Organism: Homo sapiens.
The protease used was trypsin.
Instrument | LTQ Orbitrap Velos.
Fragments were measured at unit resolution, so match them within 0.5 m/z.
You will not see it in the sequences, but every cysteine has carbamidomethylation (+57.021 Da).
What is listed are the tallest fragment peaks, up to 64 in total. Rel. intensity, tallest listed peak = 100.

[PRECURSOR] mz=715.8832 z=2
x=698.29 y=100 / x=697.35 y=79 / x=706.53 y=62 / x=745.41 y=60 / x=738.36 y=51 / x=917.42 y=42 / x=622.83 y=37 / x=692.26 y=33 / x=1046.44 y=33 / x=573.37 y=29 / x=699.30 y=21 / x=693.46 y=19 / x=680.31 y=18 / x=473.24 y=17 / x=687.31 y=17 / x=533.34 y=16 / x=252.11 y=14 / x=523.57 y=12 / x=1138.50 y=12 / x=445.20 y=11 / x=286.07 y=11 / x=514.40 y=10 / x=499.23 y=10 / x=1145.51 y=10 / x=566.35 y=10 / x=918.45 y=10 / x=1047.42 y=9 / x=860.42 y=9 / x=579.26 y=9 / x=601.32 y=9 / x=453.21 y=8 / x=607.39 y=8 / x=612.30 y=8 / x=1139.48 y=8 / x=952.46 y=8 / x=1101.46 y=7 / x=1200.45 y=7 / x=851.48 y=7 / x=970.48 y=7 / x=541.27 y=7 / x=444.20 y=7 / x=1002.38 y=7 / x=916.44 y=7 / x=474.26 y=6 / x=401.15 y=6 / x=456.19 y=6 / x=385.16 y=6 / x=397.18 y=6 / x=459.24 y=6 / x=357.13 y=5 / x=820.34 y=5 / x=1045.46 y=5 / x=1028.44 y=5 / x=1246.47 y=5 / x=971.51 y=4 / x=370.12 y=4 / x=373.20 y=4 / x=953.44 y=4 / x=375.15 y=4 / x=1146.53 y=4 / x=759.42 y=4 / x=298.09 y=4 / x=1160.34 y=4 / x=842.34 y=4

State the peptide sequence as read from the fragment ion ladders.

The precursor ion at m/z 715.8832 carries charge 2+, so its neutral mass is 1429.752 Da.

The y ions, taken from the C-terminus, build up from water plus a proton (19.018):
y? 298.09: +279.07 = an open gap
y? 397.18: +99.09 = V
y? 533.34: +136.16 = an open gap
y? 745.41: +212.07 = a gap (could be D + P, or L/I + V, in either order)
y? 860.42: +115.01 = D
y? 917.42: +57.00 = G
y? 1046.44: +129.02 = E
y? 1145.51: +99.07 = V
End of the y ladder to MH+: 285.25 = a gap (could be E + R, or V + W, in either order)

In the b series, reading runs from the N-terminus and begins at a proton (1.007):
b? 286.07: +285.06 = a gap (could be E + R, or V + W, in either order)
b? 385.16: +99.09 = V
b? 1246.47: +861.31 = an open gap
Beyond the last b ion, up to the whole peptide (MH+, less water): 166.28 = an open gap

Joining the ladders at b 1246.47 and y 298.09: 112.79 = L/I

Reading, N- to C-terminus: [285.06 Da]VEGD[212.07 Da][136.16 Da]VL[166.28 Da] (unresolved stretches are given as masses). Leu and Ile weigh the same, so both are written L.

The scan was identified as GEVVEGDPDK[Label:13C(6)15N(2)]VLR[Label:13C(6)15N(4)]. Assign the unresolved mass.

285.06 = GEV (calculated 285.132)
212.07 = PD (calculated 212.080)
136.16 = K[Label:13C(6)15N(2)] (calculated 136.109)
166.28 = R[Label:13C(6)15N(4)] (calculated 166.109)
Whole peptide: calculated 1429.753 Da, measured 1429.752.

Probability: 0.99
Interpreted peaks:
b3+ 286.07
y2+ 298.09
a4+ 357.13
y6++ 373.20
b4+ 385.16
y3+ 397.18
y8++ 459.24
y9++ 523.57
y4+ 533.34
y10++ 573.37
y11++ 622.83
y12++ 687.31
prec-H2O++ 706.53
y6+ 745.41
y7-H2O+ 842.34
y7+ 860.42
y8+ 917.42
y8+ 13C 918.45
y9-H2O+ 1028.44
y9+ 1046.44
y9+ 13C 1047.42
y10+ 1145.51
y10+ 13C 1146.53
b12+ 1246.47